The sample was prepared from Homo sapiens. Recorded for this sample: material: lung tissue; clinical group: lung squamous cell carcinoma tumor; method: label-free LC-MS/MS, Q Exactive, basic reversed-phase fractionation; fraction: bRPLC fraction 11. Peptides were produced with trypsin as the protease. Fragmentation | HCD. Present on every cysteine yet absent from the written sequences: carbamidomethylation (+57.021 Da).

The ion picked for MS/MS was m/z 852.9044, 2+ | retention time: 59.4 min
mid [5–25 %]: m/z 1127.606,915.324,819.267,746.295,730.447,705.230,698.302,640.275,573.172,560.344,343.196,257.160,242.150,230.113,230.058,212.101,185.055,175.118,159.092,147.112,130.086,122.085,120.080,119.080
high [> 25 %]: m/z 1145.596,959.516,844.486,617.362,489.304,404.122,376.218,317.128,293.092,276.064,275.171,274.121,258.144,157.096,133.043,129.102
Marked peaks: 129.10 -> a1 | 130.09 -> y1-NH3 | 133.04 -> imm(C(cam)) | 147.11 -> y1 | 157.10 -> b1 | 159.09 -> imm(W) | 212.10 -> int. TQ-H2O | 230.11 -> int. TQ | 242.15 -> int. LGA | 257.16 -> y2-H2O | 258.14 -> y2-NH3 | 275.17 -> y2 | 276.06 -> int. CD | 317.13 -> b2 | 343.20 -> int. LTQ | 376.22 -> y3 | 404.12 -> int. CDQ | 489.30 -> y4 | 560.34 -> y5 | 617.36 -> y6 | 730.45 -> y7 | 746.30 -> b5 | 844.49 -> y8 | 959.52 -> y9 | 1145.60 -> y10
Matches:
- [Carbamyl]-ICDQWDNLGALTQK (99%)
Formula: C72H113N21O25S
Precursor mass error: +0.3 ppm
Matched intensity: 84%
Backbone bonds with an ion: 12 of 13
Stretches of unproven order: D3-Q4